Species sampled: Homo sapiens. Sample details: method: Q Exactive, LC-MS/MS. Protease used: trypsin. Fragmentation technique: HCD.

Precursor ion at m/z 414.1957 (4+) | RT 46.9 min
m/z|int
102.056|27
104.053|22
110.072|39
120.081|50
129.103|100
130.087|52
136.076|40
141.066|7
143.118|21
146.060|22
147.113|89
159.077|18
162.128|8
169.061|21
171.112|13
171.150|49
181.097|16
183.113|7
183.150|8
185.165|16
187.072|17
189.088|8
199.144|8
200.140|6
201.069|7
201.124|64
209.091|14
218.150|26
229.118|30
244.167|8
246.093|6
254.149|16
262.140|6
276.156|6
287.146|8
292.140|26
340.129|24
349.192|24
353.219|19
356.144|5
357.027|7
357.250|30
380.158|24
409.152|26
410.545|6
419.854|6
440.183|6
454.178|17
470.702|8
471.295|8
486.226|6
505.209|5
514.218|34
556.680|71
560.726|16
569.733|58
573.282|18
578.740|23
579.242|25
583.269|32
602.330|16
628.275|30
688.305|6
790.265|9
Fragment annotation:
147.113: y1 +K
218.150: y2 +A
349.192: y3 +M
573.282: y5 +SH
287.146: y5^2+
688.305: y6 +D
470.702: y8^2+ +N(+0.98)H
514.218: y9^2+ +S
578.740: y10^2+ +E
628.275: y11^2+ +V
187.072: b2 +EG
129.103: y1-H2O
130.087: y1-NH3
200.140: y2-H2O
201.124: y2-NH3
505.209: y9-H2O^2+
569.733: y10-H2O^2+
169.061: b2-H2O
102.056: a1
159.077: a2
143.118: internal GI-CO
171.112: internal GI
171.150: internal VV-CO
199.144: internal VV
229.118: internal VE
340.129: internal SN(+0.98)H
104.053: imm. M
110.072: imm. H
579.242: y10^2+ 13C
Top hit: EGIVVESN(+0.98)HDSHMAK, probability 0.99
Mods: deamidation on N8
Elemental formula: C68H108N20O26S
Precursor error: +4.4 ppm
Explained intensity: 60%
Neutral mass: 1652.754 Da
Residues the ladder does not order: E1-G2, I3-V4, N8-H9, S11-H12